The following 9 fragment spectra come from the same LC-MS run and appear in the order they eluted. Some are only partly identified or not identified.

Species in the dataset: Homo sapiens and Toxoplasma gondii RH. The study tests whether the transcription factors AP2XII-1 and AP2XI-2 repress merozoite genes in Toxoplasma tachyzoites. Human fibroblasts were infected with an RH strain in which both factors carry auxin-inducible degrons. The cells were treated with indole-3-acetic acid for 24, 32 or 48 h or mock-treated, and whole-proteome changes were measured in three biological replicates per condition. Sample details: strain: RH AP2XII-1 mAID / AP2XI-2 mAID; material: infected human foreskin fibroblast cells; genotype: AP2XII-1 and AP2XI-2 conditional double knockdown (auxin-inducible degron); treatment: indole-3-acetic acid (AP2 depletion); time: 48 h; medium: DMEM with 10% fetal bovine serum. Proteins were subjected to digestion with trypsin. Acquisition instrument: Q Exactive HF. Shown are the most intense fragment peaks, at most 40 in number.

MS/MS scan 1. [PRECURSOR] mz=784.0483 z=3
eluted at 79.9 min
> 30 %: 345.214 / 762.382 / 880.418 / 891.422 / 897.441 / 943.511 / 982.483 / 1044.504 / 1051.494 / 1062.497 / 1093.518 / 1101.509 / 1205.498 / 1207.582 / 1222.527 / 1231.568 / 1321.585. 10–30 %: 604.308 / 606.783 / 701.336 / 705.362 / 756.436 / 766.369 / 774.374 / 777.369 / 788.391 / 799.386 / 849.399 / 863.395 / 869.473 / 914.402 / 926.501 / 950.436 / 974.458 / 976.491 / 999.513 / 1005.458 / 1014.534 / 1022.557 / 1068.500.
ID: LNSANNSLTIVC(+57.02)GNEGTMQPTK isolated at M+1
Reliability: 90%
Calculated monoisotopic mass: 2348.1100 Da
Peak assignments: 345.214 -> y3; 604.308 -> y5; 705.362 -> y6; 762.382 -> y7; 891.422 -> y8; 897.441 -> b9-H2O; 982.483 -> y18++; 1005.458 -> y9; 1062.497 -> y10; 1205.498 -> y11-NH3; 1222.527 -> y11; 1321.585 -> y12

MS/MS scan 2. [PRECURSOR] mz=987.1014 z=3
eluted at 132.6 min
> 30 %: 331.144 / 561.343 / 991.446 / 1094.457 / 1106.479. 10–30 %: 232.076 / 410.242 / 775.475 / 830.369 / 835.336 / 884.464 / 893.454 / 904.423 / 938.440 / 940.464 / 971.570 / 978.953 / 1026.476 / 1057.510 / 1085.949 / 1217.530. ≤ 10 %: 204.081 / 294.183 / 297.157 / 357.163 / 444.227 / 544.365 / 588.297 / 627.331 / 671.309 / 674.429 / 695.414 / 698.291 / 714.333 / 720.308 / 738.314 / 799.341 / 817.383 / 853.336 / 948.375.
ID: C(+57.02)AVLAAANPSFGSFDDTQDSSEQHEFK isolated at M+1
Reliability: 75%
Could also be: C(+57.02)AVLAAAN(+0.98)PSFGSFDDTQDSSEQHEFK (confidence 15%)
Peak assignments (top candidate): 204.081 -> a2; 232.076 -> b2; 294.183 -> y2; 331.144 -> b3; 444.227 -> b4; 671.309 -> y5-NH3; 817.383 -> y6; 904.423 -> y7; 938.440 -> b10-NH3; 991.446 -> y8; 1085.949 -> y19-NH3++; 1094.457 -> y19++; 1106.479 -> y9

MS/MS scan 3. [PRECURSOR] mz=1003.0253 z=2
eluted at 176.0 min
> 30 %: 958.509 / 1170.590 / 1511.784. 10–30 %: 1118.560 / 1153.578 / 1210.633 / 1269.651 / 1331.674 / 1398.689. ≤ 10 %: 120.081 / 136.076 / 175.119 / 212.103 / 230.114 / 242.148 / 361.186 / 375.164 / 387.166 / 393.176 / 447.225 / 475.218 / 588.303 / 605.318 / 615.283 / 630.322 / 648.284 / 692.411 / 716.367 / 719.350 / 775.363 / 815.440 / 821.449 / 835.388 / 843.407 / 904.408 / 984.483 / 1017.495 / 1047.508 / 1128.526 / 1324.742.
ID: QTYVLEVPDHETVGFLR isolated at M+2
Reliability: 99%
Calculated monoisotopic mass: 2002.0160 Da
Peak assignments: 120.081 -> immonium F; 136.076 -> immonium Y; 175.119 -> y1; 212.103 -> b2-H2O; 230.114 -> b2; 375.164 -> b3-H2O; 393.176 -> b3; 475.218 -> b4-NH3; 588.303 -> b5-NH3; 605.318 -> b5; 692.411 -> y6; 716.367 -> b6-H2O; 815.440 -> b7-H2O; 821.449 -> y7; 958.509 -> y8; 1153.578 -> y10-NH3; 1170.590 -> y10; 1269.651 -> y11; 1398.689 -> y12; 1511.784 -> y13

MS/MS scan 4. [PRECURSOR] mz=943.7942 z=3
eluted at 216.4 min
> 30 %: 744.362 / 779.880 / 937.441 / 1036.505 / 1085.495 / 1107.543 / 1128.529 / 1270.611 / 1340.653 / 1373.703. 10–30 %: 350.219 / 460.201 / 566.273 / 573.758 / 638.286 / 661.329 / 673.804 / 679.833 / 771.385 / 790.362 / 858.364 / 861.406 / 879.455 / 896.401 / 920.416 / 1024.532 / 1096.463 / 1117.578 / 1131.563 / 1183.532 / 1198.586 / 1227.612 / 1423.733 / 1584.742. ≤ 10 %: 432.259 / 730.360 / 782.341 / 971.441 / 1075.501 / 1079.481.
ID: LVHLSEAEHDLNEAYAVFENDKER isolated at M+1
Reliability: 99%
Calculated monoisotopic mass: 2827.3413 Da
Peak assignments: 350.219 -> b3; 432.259 -> y3; 566.273 -> b10++; 661.329 -> y5; 679.833 -> b12++; 744.362 -> b13++; 779.880 -> b14++; 790.362 -> y6; 861.406 -> b15++; 879.455 -> b8; 920.416 -> y7-NH3; 937.441 -> y7; 1036.505 -> y8; 1075.501 -> y18++; 1107.543 -> y9; 1131.563 -> b10; 1183.532 -> y20++; 1270.611 -> y10; 1340.653 -> b12-H2O; 1584.742 -> y13

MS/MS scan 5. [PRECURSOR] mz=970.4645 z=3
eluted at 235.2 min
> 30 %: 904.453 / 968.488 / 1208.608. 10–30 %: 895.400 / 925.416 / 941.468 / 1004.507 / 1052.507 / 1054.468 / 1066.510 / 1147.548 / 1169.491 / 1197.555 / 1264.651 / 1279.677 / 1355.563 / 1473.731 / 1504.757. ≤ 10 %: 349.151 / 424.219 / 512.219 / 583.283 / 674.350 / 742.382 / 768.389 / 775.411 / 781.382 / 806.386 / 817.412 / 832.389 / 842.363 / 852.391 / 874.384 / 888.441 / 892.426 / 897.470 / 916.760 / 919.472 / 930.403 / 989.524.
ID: GIATC(+57.02)GILAVDGSPLQWDEGDYDATGVK isolated at M+1
Reliability: 60%
Peak assignments: 925.416 -> y9; 1054.468 -> y10; 1169.491 -> y11; 1355.563 -> y12

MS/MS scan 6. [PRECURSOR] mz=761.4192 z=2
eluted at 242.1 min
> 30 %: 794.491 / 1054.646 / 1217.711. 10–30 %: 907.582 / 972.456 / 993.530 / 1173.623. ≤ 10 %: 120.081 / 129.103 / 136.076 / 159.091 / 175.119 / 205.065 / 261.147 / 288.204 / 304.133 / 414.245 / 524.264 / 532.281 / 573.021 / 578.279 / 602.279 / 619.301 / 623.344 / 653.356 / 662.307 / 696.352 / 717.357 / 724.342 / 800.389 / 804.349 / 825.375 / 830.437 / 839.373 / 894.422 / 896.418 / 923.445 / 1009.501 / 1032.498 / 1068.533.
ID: M(+15.99)GVYFLPALGIAPR isolated at M+1
Reliability: 85%
Calculated monoisotopic mass: 1519.8221 Da
Peak assignments: 120.081 -> immonium F; 136.076 -> immonium Y; 175.119 -> y1; 205.065 -> b2; 304.133 -> b3; 794.491 -> y8; 907.582 -> y9; 1054.646 -> y10; 1217.711 -> y11

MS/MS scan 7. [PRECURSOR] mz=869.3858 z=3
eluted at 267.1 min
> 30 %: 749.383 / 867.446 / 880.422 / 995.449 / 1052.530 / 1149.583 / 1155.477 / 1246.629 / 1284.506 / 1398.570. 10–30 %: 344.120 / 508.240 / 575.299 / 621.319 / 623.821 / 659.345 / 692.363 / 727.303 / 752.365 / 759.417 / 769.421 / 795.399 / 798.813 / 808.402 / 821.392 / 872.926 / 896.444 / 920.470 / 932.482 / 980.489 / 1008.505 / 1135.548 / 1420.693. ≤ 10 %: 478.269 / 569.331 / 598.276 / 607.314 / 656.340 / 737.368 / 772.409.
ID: GAQNTAAMLTTFNEC(+57.02)DMGALMAMR isolated at M+1
Reliability: 85%
Calculated monoisotopic mass: 2604.1263 Da
Peak assignments: 508.240 -> y4; 621.319 -> y5; 692.363 -> y6; 749.383 -> y7; 880.422 -> y8; 995.449 -> y9; 1155.477 -> y10; 1284.506 -> y11; 1398.570 -> y12

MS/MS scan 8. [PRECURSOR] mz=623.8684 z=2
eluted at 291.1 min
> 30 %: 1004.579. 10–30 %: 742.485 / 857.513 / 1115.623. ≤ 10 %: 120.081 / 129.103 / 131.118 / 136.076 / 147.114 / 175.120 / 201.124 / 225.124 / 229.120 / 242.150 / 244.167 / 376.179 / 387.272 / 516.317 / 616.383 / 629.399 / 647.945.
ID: IQFDLLELVR isolated at M+1
Reliability: 99%
Calculated monoisotopic mass: 1244.7129 Da
Peak assignments: 120.081 -> immonium F; 175.120 -> y1; 201.124 -> int. DL-CO; 225.124 -> b2-NH3; 229.120 -> int. DL; 242.150 -> b2; 387.272 -> y3; 516.317 -> y4; 629.399 -> y5; 742.485 -> y6; 857.513 -> y7; 1004.579 -> y8; 1115.623 -> y9-NH3

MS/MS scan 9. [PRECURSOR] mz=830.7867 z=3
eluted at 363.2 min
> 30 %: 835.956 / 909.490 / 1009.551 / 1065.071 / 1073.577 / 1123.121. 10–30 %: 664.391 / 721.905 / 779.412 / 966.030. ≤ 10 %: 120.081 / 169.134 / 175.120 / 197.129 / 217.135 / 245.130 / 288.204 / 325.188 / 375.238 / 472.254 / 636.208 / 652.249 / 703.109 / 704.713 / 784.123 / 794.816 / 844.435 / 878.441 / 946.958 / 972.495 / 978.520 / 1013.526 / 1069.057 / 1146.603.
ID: FPVQSLFLDDLLAATTRPESLR isolated at M+1
Reliability: 99%
Calculated monoisotopic mass: 2488.3326 Da
Peak assignments: 120.081 -> immonium F; 169.134 -> int. PV-CO; 175.120 -> y1; 197.129 -> int. PV; 217.135 -> a2; 245.130 -> b2; 288.204 -> y2; 325.188 -> int. PVQ; 375.238 -> y3; 472.254 -> b4; 664.391 -> y12++; 721.905 -> y13++; 779.412 -> y14++; 835.956 -> y15++; 909.490 -> y16++; 966.030 -> y17++; 1009.551 -> y18++; 1013.526 -> y9-NH3; 1065.071 -> y19-NH3++; 1073.577 -> y19++; 1123.121 -> y20++